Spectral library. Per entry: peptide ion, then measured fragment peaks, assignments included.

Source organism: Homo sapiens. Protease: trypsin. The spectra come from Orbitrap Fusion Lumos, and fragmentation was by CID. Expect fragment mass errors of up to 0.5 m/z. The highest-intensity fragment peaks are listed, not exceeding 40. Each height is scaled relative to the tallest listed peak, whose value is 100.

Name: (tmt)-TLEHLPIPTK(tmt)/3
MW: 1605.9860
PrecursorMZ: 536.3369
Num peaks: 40
183.19 8
211.18 8
230.23 3
287.92 34 y3++
355.93 39 b4++
376.29 9 y1
393.06 28 y5++
398.49 5
412.58 50 b5++
449.68 8 y6++
461.05 13 b6++
477.38 5 y2
489.40 4
503.63 16
511.47 4
515.72 4
517.73 100 y7++ or b7++
524.73 4
530.83 4
560.73 6
573.51 6
574.42 76 y3
575.39 41
588.40 8
615.01 5
617.13 4
633.50 9
647.04 6
690.11 6
710.45 9 b4
711.42 8
725.79 20
726.60 15
727.53 14
784.55 20 y5
785.54 23
823.51 33 b5
824.49 37
825.54 4
884.61 4
How sure: 0.99

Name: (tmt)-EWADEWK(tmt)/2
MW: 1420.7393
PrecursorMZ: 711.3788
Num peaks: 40
230.13 16
359.24 36 b1
376.27 43 y1
545.28 29 b2
560.32 70
561.34 55
562.40 53 y2
563.39 34
616.35 24 b3
617.32 17
673.47 16 y3-H2O
675.97 18
679.81 24
690.13 37
690.74 28
691.43 100 y3
692.37 89
695.54 19
701.05 18
702.97 61
731.41 78 b4
732.38 98
806.39 27 y4
807.50 27
834.44 28
835.47 41
860.37 33 b5
861.44 47
862.43 18
863.44 39
878.57 43
1047.56 20
1063.50 19 y6
1064.54 65
1193.60 28
1264.67 62
1265.65 63
1266.63 31
1267.65 44
1268.63 50
How sure: 0.99

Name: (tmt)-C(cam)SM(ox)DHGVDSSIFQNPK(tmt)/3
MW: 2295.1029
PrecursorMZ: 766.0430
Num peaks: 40
376.28 13 y1
473.38 89 y2
474.38 24 y2 isotope
503.05 8
517.03 14 b7++
542.46 9
574.57 41 b8++
587.47 34 y3
588.42 11 y3 isotope
618.10 14 b9++
643.57 22
652.60 41
661.62 28 b10++
686.18 7
698.47 10 y4-NH3
703.84 7
704.46 11
709.20 85
715.52 26 y4
716.50 12 y4 isotope
718.10 36 b11++
739.30 27 b4
745.13 60
754.71 12
791.74 40 b12++
800.31 7
823.95 10
846.78 9
855.84 71 b13++
862.57 40 y5
863.60 35
880.96 15
903.82 9
904.48 17
912.38 23 b14++
913.01 100
975.62 8 y6
976.60 8
1149.63 7 y8
1150.72 9
How sure: 0.99

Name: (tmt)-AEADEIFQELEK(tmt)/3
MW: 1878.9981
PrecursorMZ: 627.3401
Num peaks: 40
230.23 3
258.14 6
276.10 12
374.24 3 y4++
376.32 58 y1
377.25 3 y1 isotope
388.18 3
405.21 13
429.48 15 b6++ or y5-H2O++
438.30 9 y5++
487.38 13 y2-H2O
500.17 3
503.34 34 b7++
504.66 4
505.38 94 y2
506.33 5 y2 isotope
511.95 11 y6++
567.32 10 b8++
600.41 7 y3-H2O
615.54 3
616.28 4 b4
618.45 32 y3
619.48 4 y3 isotope
631.90 37 b9++
647.37 3
688.47 100 b10++
729.54 3 y4-H2O
745.41 12 b5
747.48 16 y4
752.99 50 b11++
857.72 8
858.52 68 b6
859.48 7 b6 isotope
875.50 5 y5
903.19 3
904.31 4
1005.61 32 b7
1006.57 4 b7 isotope
1133.62 9 b8
1262.62 7 b9
How sure: 0.99